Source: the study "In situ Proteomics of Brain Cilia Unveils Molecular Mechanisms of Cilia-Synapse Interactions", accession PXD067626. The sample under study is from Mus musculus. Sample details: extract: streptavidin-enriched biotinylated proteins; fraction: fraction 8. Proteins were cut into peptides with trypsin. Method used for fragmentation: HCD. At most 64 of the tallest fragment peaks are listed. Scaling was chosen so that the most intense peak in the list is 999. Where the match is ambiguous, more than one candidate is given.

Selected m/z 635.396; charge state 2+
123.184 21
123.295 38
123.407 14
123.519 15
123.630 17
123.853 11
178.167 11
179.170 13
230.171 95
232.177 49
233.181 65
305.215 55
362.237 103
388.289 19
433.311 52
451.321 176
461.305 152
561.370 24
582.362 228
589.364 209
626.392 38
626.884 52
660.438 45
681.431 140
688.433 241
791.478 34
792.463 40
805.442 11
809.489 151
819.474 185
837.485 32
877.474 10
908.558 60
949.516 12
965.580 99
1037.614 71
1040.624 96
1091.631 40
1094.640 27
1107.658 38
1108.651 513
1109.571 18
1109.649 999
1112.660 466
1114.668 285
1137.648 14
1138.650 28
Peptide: [TMTpro]-GGGLVMK[TMTpro] [fairly high, 90%]
Intensity explained: 32%
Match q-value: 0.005
Cleavage: one end was not made by the enzyme
What each peak is:
123.184 21 ?
123.295 38 ?
123.407 14 ?
123.519 15 ?
123.630 17 ?
123.853 11 ?
178.167 11 ?
179.170 13 ?
230.171 95 ?
232.177 49 ?
233.181 65 ?
305.215 55 cleaved tag
362.237 103 b1
388.289 19 ?
433.311 52 y1-18
451.321 176 y1
461.305 152 ?
561.370 24 a4
582.362 228 y2
589.364 209 b4
626.392 38 prec-18^2+
626.884 52 prec-17^2+
660.438 45 a5
681.431 140 y3
688.433 241 b5
791.478 34 a6
792.463 40 ?
805.442 11 ?
809.489 151 ?
819.474 185 b6
837.485 32 ?
877.474 10 ?
908.558 60 y6
949.516 12 ?
965.580 99 ?
1037.614 71 ?
1040.624 96 ?
1091.631 40 ?
1094.640 27 ?
1107.658 38 ?
1108.651 513 ?
1109.571 18 ?
1109.649 999 ?
1112.660 466 ?
1114.668 285 ?
1137.648 14 ?
1138.650 28 ?